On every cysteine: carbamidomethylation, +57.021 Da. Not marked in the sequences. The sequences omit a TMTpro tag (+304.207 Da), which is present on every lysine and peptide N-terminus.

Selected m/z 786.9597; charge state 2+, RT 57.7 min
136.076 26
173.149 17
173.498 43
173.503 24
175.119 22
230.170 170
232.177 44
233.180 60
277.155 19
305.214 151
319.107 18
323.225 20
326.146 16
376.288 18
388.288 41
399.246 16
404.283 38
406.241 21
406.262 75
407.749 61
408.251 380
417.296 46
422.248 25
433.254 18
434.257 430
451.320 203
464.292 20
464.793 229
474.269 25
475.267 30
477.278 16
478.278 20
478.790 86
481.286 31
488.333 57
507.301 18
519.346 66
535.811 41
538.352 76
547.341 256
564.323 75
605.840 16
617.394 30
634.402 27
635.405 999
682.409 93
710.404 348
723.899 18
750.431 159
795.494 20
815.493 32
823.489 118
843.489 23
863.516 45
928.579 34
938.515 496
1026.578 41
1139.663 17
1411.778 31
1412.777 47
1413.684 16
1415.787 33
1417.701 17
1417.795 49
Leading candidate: ELYIDPSK
Estimated confidence: very high
Modifications: only the fixed ones | Theoretical neutral mass: 1571.9056 Da | Error: -0.5 ppm | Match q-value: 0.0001 | Neutral mass: 1571.905 Da | Order not fixed by the main ion series: none
Peak annotations:
- 451.320: y1
- 538.352: y2
- 635.405: y3
- 750.431: y4
- 863.516: y5
- 1026.578: y6
- 1139.663: y7
- 434.257: b1
- 547.341: b2
- 710.404: b3
- 823.489: b4
- 938.515: b5
- 617.394: y3-H2O
- 406.262: a1
- 519.346: a2
- 682.409: a3
- 795.494: a4
- 277.155: LY internal
- 136.076: Y immonium
- 305.214: whole tag

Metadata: Source organism: Rattus norvegicus. The sample: material: whole brain. The peptides result from digestion with trypsin. Setup: Orbitrap Fusion, HCD.